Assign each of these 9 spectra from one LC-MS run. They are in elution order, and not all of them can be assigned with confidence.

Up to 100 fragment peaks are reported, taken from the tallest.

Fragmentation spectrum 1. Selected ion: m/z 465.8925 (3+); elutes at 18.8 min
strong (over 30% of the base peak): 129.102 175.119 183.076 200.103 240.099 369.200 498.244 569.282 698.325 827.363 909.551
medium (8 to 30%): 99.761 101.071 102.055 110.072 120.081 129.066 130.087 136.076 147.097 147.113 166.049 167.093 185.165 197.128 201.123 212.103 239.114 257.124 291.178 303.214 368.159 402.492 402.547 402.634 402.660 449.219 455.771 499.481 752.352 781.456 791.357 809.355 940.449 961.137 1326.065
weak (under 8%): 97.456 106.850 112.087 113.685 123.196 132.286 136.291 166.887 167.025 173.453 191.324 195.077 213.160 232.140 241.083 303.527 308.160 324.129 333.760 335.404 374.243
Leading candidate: AQQQIEEAEH[Carbamidomethyl]R 0.75
Measured neutral mass: 1394.656 Da
Fragment annotation: y_6+ = 827.36 | y_5+ = 698.33 | y_2+ = 369.20 | y_1+ = 175.12 | y_4+ = 569.28 | b_2-NH3+ = 183.08 | b_2+ = 200.10 | y_3+ = 498.24 | immonium H = 110.07 | immonium E = 102.06 | immonium Q = 101.07 | y_7+ = 940.45 | y_6-H2O+ = 809.36 | int QQ = 257.12 | int EH[Carbamidomethyl] = 324.13 | immonium R-NH3 = 112.09

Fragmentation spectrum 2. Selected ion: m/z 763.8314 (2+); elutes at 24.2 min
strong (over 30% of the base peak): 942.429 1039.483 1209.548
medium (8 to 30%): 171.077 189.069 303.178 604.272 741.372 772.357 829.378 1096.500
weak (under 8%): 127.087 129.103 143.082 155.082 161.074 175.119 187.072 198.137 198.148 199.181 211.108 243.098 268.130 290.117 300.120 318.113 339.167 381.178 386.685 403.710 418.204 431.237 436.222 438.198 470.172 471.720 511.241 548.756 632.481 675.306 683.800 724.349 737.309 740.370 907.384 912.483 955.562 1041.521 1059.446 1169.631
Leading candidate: MGEP[Oxidation]GPP[Oxidation]GPAGEDGAR 0.90
Protein's organism: Schistosoma mansoni
Measured neutral mass: 1525.648 Da
Fragment annotation: y_11+ = 1039.48 | y_10+ = 942.43 | y_13+ = 1209.55 | y_8+ = 772.36 | y_9+ = 829.38 | y_3+ = 303.18 | int P[Oxidation]G = 171.08 | y_12+ = 1096.50 | y_6+ = 604.27 | b_2+ = 189.07 | y_1+ = 175.12 | b_3+ = 318.11 | int P[Oxidation]GP = 268.13 | int GP-CO = 127.09 | int GP = 155.08 | int P[Oxidation]GPP[Oxidation]G = 438.20 | int GE = 187.07 | int P[Oxidation]G-CO = 143.08 | y_12++ = 548.76 | y_10++ = 471.72 | y_7+ = 675.31 | int P[Oxidation]GPP[Oxidation] = 381.18 | int PP[Oxidation] = 211.11 | a_2+ = 161.07 | int EP[Oxidation] = 243.10 | y_8++ = 386.69 | b_5-H2O+ = 470.17 | int PP[Oxidation]GPA = 436.22 | a_3+ = 290.12 | y_4+ = 418.20 | int GEP[Oxidation] = 300.12 | y_11-H2O++ = 511.24 | int P[Oxidation]GPA = 339.17

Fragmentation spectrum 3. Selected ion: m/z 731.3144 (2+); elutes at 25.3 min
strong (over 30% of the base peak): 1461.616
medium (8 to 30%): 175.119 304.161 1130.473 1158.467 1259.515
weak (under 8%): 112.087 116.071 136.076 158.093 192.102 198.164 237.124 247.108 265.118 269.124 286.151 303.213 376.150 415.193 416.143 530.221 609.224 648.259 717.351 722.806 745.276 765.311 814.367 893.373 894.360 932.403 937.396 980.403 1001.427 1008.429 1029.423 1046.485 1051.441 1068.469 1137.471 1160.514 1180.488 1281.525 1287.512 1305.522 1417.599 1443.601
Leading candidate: YTEASGNLGNEER + a sodium ion in place of a proton (+21.982 Da) (site open) 0.90
Measured neutral mass: 1460.614 Da
Fragment annotation: p+ = 1461.62 | y_2+ = 304.16 | y_1+ = 175.12 | b_11+ = 1158.47 | a_11+ = 1130.47 | a_12+ = 1259.52 | b_12+ = 1287.51 | immonium Y = 136.08 | a_2+ = 237.12 | y_11-NH3+ = 1180.49 | y_10+ = 1046.49 | y_2-H2O+ = 286.15 | b_2-H2O+ = 247.11 | p-NH3++ = 722.81 | immonium R-NH3 = 112.09 | y_12-NH3+ = 1281.53 | b_2+ = 265.12 | b_10+ = 1029.42 | y_7-NH3+ = 814.37 | b_3+ = 416.14 | y_1-NH3+ = 158.09 | a_10+ = 1001.43 | b_7+ = 745.28 | y_3-H2O+ = 415.19 | y_4-NH3+ = 530.22 | y_6+ = 717.35

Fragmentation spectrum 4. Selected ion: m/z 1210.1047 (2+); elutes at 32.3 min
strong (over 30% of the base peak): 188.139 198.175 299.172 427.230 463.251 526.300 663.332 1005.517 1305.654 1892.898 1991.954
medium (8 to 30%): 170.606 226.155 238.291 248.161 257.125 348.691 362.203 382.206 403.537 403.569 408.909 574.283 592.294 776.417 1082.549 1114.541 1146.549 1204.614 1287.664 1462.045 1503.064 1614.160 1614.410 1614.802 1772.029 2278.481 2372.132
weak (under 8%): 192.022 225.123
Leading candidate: [Carbamidomethyl]-IQQVDTDKETAQTQLAETNTK 0.75
Measured neutral mass: 2418.195 Da
Fragment annotation: b_3+ = 427.23 | b_2+ = 299.17 | y_4+ = 463.25 | y_12+ = 1305.65 | y_9+ = 1005.52 | y_6+ = 663.33 | b_4+ = 526.30 | b_9+ = 1114.54 | y_7+ = 776.42 | y_2+ = 248.16 | y_3+ = 362.20 | y_12-H2O+ = 1287.66 | y_5+ = 592.29 | y_11+ = 1204.61 | y_5-H2O+ = 574.28 | int QQ = 257.13

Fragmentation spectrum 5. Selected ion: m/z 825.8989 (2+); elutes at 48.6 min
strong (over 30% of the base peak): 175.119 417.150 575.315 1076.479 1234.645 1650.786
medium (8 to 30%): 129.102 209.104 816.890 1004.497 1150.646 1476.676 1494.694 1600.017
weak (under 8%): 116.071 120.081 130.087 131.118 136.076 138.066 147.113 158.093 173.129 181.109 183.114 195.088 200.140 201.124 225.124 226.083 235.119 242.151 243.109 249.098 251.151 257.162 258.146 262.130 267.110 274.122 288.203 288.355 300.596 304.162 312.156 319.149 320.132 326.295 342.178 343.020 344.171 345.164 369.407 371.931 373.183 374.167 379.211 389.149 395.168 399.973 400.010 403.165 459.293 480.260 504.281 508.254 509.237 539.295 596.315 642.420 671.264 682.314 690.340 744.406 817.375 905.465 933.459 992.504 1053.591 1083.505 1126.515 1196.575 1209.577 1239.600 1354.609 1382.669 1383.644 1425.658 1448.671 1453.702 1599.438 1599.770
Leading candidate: HAADLGFQVDALSER with a sodium ion in place of a proton (+21.982 Da); the site is not settled 0.90
Measured neutral mass: 1649.783 Da
Fragment annotation: p+ = 1650.79 | b_10+ = 1076.48 | y_5+ = 575.32 | y_11+ = 1234.65 | y_1+ = 175.12 | b_4+ = 417.15 | b_14+ = 1476.68 | b_2+ = 209.10 | p-H2O++ = 816.89 | a_14+ = 1448.67 | a_2+ = 181.11 | immonium F = 120.08 | y_13-NH3+ = 1425.66 | y_1-NH3+ = 158.09 | b_3-H2O+ = 262.13 | y_3-NH3+ = 374.17 | y_6+ = 690.34 | int LS = 201.12 | int LS-H2O = 183.11 | y_2+ = 304.16 | y_4+ = 504.28 | y_3-H2O+ = 373.18 | int LS-CO = 173.13

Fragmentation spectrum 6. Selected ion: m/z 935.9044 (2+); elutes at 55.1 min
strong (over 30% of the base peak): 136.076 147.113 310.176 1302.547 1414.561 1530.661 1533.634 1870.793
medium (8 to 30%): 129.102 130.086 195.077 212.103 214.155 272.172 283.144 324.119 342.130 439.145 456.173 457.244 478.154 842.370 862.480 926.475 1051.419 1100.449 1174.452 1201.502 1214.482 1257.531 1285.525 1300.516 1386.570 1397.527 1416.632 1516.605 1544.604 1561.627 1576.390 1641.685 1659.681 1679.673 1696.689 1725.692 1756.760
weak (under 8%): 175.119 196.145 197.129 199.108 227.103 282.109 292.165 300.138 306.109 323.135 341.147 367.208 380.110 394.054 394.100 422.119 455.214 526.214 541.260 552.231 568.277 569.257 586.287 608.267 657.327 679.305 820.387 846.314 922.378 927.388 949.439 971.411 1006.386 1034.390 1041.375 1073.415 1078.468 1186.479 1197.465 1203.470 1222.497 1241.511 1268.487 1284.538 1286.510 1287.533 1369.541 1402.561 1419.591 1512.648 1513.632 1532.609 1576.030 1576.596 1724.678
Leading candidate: NPEDITTEEYAEFYK and a sodium ion in place of a proton (+21.982 Da), position not fixed by the fragments 0.90
Measured neutral mass: 1869.794 Da
Fragment annotation: b_12+ = 1414.56 | y_10+ = 1302.55 | y_12+ = 1530.66 | immonium Y = 136.08 | y_2+ = 310.18 | p+ = 1870.79 | a_13+ = 1533.63 | y_1+ = 147.11 | b_13+ = 1561.63 | y_9+ = 1201.50 | b_4+ = 456.17 | a_14+ = 1696.69 | b_9+ = 1051.42 | y_1-H2O+ = 129.10 | int PED = 342.13 | y_1-NH3+ = 130.09 | y_3+ = 457.24 | y_14+ = 1756.76 | b_12-NH3+ = 1397.53 | a_12+ = 1386.57 | a_11+ = 1257.53 | b_2-NH3+ = 195.08 | b_11+ = 1285.53 | b_4-NH3+ = 439.15 | y_13-H2O+ = 1641.69 | b_2+ = 212.10 | b_3-NH3+ = 324.12 | y_8+ = 1100.45 | b_10+ = 1214.48 | b_13-NH3+ = 1544.60 | b_14+ M+1 = 1725.69 | b_3+ = 341.15 | y_10-H2O+ = 1284.54 | int PE = 227.10 | b_14+ = 1724.68 | p-NH3++ = 927.39 | y_4+ = 586.29 | y_2-H2O+ = 292.17 | b_8+ = 922.38 | y_12-NH3+ = 1513.63 | y_6+ = 820.39 | y_12-H2O+ = 1512.65 | int PE-CO = 199.11 | b_3-H2O+ = 323.14 | b_10-NH3+ = 1197.47 | a_10+ = 1186.48 | b_11-NH3+ = 1268.49 | b_9-NH3+ = 1034.39 | int PEDI = 455.21 | b_5-NH3+ = 552.23 | y_4-H2O+ = 568.28 | b_5+ = 569.26 | y_7+ = 949.44 | a_5+ = 541.26 | y_5+ = 657.33

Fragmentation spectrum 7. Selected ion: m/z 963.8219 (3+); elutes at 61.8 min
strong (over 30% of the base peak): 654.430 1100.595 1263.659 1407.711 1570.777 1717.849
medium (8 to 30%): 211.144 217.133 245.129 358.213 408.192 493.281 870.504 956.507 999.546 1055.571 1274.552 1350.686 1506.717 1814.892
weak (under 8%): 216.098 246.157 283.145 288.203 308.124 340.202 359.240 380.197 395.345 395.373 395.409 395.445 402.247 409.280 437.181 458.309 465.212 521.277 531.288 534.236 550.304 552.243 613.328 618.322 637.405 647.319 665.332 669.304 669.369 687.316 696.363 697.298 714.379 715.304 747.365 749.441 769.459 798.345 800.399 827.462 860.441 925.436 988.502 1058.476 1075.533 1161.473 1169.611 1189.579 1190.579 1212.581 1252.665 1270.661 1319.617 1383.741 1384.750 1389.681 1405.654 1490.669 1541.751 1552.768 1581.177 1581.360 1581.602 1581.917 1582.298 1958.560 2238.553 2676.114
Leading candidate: RVDELTIEVNTLTSQN[Deamidated]SQLESENLR 0.50; RVDELTIEVNTLTSQ[Deamidated]NSQLESENLR 0.45
The fragments leave the site open.
Measured neutral mass: 2888.444 Da
Fragment annotation (first sequence): b_8+ = 956.51 | y_13+ = 1506.72 | b_9+ = 1055.57 | b_16+ = 1814.89 | y_6+ = 747.37 | y_12+ = 1405.65 | y_5+ = 618.32 | y_7+ = 860.44 | b_7+ = 827.46 | y_9+ = 1075.53 | y_10+ = 1190.58 | b_10+ = 1169.61 | y_3+ = 402.25 | y_2+ = 288.20 | b_11+ = 1270.66 | b_11-H2O+ = 1252.67 | b_6+ = 714.38 | y_8+ = 988.50 | b_12+ = 1383.74 | y_4+ = 531.29 | b_6-H2O+ = 696.36 | b_5+ = 613.33

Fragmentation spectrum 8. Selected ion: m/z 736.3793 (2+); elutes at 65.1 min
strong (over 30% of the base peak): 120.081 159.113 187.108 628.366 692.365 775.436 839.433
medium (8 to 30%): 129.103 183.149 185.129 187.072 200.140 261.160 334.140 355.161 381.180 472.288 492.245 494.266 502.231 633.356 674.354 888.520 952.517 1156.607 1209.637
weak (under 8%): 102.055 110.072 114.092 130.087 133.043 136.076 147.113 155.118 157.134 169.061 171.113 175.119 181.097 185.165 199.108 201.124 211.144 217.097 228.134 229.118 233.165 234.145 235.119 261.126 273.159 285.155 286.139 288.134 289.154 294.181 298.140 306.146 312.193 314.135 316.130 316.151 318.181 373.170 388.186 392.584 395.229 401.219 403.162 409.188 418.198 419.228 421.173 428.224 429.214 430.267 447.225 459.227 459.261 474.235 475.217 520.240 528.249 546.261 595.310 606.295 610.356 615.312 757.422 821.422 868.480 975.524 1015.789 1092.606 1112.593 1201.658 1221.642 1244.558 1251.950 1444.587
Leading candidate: SVEGFLFPTIM[Oxidation]SK 0.75
Measured neutral mass: 1470.744 Da
Fragment annotation: y_6+ = 692.37 | a_2+ = 159.11 | y_6-CH4SO+ = 628.37 | y_7+ = 839.43 | y_7-CH4SO+ = 775.44 | immonium F = 120.08 | b_2+ = 187.11 | y_3+ = 381.18 | int EGF = 334.14 | y_8+ = 952.52 | y_8-CH4SO+ = 888.52 | int FL = 261.16 | y_4+ = 494.27 | int EG = 187.07 | y_10+ = 1156.61 | y_6-H2O+ = 674.35 | b_4-H2O+ = 355.16 | b_5-H2O+ = 502.23 | y_1-H2O+ = 129.10 | a_5+ = 492.25 | int GFL = 318.18 | y_4-CH4SO+ = 430.27 | int FL-CO = 233.17 | int PTIM[Oxidation] = 459.23 | y_2+ = 234.15 | b_6-H2O+ = 615.31 | int PT = 199.11 | immonium E = 102.06 | y_10-CH4SO+ = 1092.61 | b_3+ = 316.15 | int PTI-H2O = 294.18 | b_3-H2O+ = 298.14 | int EGFL = 447.23 | int PT-H2O = 181.10 | b_4+ = 373.17 | y_7-H2O+ = 821.42 | b_5+ = 520.24 | int EGF-H2O = 316.13 | int LFPT = 459.26 | int VE-CO = 201.12 | y_5+ = 595.31 | int PTI = 312.19 | int EG-H2O = 169.06 | int PTIM[Oxidation]S = 546.26 | y_1+ = 147.11 | int VEG = 286.14 | int PT-CO = 171.11 | y_1-NH3+ = 130.09 | int VE = 229.12 | int IM[Oxidation] = 261.13

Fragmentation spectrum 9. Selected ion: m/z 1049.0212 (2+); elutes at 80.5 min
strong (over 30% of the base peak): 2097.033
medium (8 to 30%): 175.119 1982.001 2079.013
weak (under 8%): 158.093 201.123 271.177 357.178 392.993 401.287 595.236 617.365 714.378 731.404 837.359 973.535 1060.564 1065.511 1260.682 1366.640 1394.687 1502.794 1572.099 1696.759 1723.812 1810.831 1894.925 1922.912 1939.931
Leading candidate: DLQSEIESLSLENSELIR + a sodium ion in place of a proton (+21.982 Da) (site open) 0.90
Measured neutral mass: 2096.028 Da
Fragment annotation: p+ = 2097.03 | y_1+ = 175.12 | y_17+ = 1982.00 | y_6+ = 731.40 | y_3+ = 401.29 | b_7+ = 837.36 | a_17+ = 1894.93 | y_13+ = 1502.79 | b_12+ = 1366.64 | y_11+ = 1260.68 | b_17+ = 1922.91 | b_15+ = 1696.76 | b_5+ = 595.24 | a_2+ = 201.12 | y_9+ = 1060.56 | b_3+ = 357.18 | y_2-NH3+ = 271.18 | y_8+ = 973.54 | y_6-NH3+ = 714.38 | y_1-NH3+ = 158.09 | y_15-NH3+ = 1723.81 | y_5+ = 617.37

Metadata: Organism: Schistosoma mansoni. Conditions of this sample: material: esophageal fragment; time: adult, 45 days after mouse infection. Protein cleavage by trypsin.